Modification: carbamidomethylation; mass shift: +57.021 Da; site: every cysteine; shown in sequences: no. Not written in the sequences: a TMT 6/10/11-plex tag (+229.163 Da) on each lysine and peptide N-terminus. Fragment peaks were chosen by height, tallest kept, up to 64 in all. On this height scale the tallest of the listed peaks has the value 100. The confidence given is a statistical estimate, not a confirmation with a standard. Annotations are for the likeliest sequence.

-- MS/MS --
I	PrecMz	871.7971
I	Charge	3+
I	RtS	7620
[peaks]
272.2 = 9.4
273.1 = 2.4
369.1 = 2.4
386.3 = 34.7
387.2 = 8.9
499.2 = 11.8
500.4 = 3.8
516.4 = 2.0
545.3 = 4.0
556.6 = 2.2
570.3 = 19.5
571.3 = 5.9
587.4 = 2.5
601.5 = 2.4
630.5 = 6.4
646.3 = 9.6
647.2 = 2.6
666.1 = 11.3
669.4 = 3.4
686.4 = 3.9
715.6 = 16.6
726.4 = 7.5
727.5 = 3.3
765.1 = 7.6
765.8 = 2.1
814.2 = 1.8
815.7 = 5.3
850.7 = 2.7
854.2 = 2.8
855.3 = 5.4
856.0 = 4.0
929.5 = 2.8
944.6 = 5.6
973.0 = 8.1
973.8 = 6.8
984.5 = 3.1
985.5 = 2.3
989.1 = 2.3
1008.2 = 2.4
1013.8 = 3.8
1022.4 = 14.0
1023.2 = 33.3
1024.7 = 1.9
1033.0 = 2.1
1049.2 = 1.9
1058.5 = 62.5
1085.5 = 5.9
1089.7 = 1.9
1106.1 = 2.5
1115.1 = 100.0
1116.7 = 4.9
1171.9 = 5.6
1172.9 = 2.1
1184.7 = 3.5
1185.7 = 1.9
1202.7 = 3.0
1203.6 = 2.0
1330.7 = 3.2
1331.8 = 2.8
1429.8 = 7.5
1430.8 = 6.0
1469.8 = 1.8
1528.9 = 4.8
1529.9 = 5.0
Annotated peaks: y2 +PR = 272.2, y3 +N = 386.3, y4 +I = 499.2, y5 +A = 570.3, y6 +V = 669.4, y7 +G = 726.4, y8 +E = 855.3, b3 +TIT = 545.3, b4 +T = 646.3, b7 +PGE = 929.5, b9 +CI = 1202.7, b11 +GA = 1330.7, b11(2+) = 666.1, b12 +V = 1429.8, b12(2+) = 715.6, b13 +V = 1528.9, b13(2+) = 765.1, b14(2+) +T = 815.7, b16(2+) +EE = 944.6, b17(2+) +G = 973.0, b18(2+) +V = 1022.4, b19(2+) +A = 1058.5, y3-NH3 = 369.1, y3+i = 387.2, y4+i = 500.4, y5+i = 571.3, b4+i = 647.2, y7+i = 727.5, b9+i = 1203.6, b11+i = 1331.8, b12+i = 1430.8, b13+i = 1529.9
Rank 1: TITTPGECIGAVVTEEGVAINPR
Assignment confidence: 99%
Precursor mass error: +0.5 ppm | Backbone bonds with an ion: 15 of 22 | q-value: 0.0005 | Observed mass: 2612.369 Da | Peptide ends: one end was not made by the enzyme | Stretches of unproven order: T1-T3, P5-E7, C8-I9, G10-A11, P22-R23

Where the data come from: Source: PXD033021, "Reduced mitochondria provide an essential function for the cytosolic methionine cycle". The analysed material came from Paratrimastix pyriformis. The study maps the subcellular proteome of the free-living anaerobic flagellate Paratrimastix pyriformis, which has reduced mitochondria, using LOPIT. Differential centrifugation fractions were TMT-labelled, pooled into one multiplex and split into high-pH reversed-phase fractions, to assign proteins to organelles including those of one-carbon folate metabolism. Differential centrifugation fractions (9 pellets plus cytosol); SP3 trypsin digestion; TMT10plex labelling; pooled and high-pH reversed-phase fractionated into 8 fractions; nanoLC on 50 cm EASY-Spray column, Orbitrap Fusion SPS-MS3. Sample conditions: material: cells; tmt channels: differential centrifugation subcellular fractions (LOPIT). The protease used was trypsin. Mass spectrometer Orbitrap Fusion, fragmentation CID. Expect fragment mass errors of up to 0.5 m/z.